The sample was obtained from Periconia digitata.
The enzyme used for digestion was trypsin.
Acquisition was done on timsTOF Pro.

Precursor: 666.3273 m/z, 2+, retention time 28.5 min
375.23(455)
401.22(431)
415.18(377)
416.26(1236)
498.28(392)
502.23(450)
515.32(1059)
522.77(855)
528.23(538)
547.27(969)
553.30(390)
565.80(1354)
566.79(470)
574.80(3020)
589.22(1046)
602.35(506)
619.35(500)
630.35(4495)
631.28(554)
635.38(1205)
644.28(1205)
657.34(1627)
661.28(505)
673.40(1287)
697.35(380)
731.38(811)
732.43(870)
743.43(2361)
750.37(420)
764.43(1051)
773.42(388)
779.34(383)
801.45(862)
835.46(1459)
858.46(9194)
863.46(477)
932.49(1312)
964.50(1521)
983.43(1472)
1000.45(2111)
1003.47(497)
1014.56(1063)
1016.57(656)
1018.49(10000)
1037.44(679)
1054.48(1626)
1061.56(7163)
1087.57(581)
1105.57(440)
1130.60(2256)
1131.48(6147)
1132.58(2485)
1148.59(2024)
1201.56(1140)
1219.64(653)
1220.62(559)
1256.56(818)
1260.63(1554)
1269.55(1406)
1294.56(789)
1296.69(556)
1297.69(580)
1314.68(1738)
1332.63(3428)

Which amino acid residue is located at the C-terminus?
Arginine (R)

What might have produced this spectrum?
{"AELC(+57.02)DIDVAAVR": 0.99}

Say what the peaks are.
[(416.26, "y(4)"), (515.32, "y(5)"), (589.22, "b(5)"), (630.35, "y(6)"), (743.43, "y(7)"), (858.46, "y(8)"), (1018.49, "y(9)"), (1260.63, "y(11)")]

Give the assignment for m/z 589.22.
The m/z 589.22 peak is b(5), meaning the first 5 residues (AELCD), charge 1+.

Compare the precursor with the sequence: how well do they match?
The m/z should be 666.3348 in theory, so the error is -11.3 ppm.

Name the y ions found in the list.
y4, y5, y6, y7, y8, y9 and y11.

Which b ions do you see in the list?
b5.